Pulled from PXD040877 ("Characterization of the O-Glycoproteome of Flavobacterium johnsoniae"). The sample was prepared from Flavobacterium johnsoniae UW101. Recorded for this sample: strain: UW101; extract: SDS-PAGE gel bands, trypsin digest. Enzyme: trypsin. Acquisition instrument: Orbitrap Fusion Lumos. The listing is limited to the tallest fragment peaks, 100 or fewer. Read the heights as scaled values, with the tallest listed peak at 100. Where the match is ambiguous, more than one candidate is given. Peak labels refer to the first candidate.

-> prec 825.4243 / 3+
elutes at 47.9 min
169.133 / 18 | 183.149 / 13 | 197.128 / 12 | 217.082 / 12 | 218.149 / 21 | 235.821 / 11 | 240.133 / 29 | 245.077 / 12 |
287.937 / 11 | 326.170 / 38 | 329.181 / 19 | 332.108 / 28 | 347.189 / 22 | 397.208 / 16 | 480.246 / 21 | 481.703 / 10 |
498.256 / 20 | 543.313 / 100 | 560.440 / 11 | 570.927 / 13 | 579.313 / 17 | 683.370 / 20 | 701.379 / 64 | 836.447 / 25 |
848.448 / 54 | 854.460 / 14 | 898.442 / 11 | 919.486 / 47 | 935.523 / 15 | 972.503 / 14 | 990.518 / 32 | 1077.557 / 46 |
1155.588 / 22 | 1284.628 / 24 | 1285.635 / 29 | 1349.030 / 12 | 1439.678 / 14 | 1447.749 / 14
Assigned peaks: 218.149 (y2), 347.189 (y3), 543.313 (y5), 701.379 (y7), 848.448 (y8), 919.486 (y9), 990.518 (y10), 1077.557 (y11), 854.460 (b8), 1155.588 (b11), 1284.628 (b12), 329.181 (y3-H2O), 683.370 (y7-H2O), 972.503 (y10-H2O), 240.133 (b2-H2O), 836.447 (b8-H2O), 935.523 (b9-H2O), 169.133 (internal PV-CO), 197.128 (internal PV), 217.082 (internal DE-CO), 245.077 (internal DE), 326.170 (internal PID), 332.108 (internal SDE), 397.208 (internal PIDA), 498.256 (internal PIDAT), 1285.635 (b12 13C)
Best hit: EKPIDATVVSDELSAAFGTPVEAK
P(correct): 0.90
PTMs: none
Precursor error: -3.1 ppm
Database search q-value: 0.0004
Source protein: Multifunctional fusion protein (secDF, A5FHP4)
Species: Flavobacterium johnsoniae
Measured neutral mass: 2473.251 Da
Cleavage: one end was not made by the enzyme
Order taken from the database: E1-V8, V9-D11, G18-T19, P20-V21, A23-K24